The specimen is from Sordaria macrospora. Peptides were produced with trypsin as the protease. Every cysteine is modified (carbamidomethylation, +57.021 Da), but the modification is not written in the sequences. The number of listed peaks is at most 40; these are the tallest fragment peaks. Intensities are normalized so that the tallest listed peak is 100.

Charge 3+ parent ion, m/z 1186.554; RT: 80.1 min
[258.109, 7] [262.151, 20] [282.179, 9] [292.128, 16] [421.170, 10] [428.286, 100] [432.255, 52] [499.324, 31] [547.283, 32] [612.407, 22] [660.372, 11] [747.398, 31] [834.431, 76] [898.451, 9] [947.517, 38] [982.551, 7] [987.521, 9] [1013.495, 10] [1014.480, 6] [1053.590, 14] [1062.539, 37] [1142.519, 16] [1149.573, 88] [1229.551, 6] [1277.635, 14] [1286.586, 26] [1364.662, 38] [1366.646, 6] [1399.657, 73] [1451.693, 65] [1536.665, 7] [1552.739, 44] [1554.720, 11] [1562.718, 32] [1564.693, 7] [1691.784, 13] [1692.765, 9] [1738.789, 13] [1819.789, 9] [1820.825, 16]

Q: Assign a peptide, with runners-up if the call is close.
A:
1) VIAWQHYN(+0.98)ESGIYQEWTSSQSDISSIDGLSR, high

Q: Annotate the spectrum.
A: 258.11 is internal QE; 262.15 is y(2); 292.13 is internal YQ; 421.17 is internal YQE; 432.26 is y(4); 547.28 is y(5); 660.37 is y(6); 747.40 is y(7); 834.43 is y(8); 898.45 is b(7); 947.52 is y(9); 1013.50 is b(8); 1062.54 is y(10); 1142.52 is b(9); 1149.57 is y(11); 1229.55 is b(10); 1277.64 is y(12); 1286.59 is b(11); 1364.66 is y(13); 1399.66 is b(12); 1451.69 is y(14); 1552.74 is y(15); 1554.72 is b(27)-H2O^2; 1562.72 is b(13)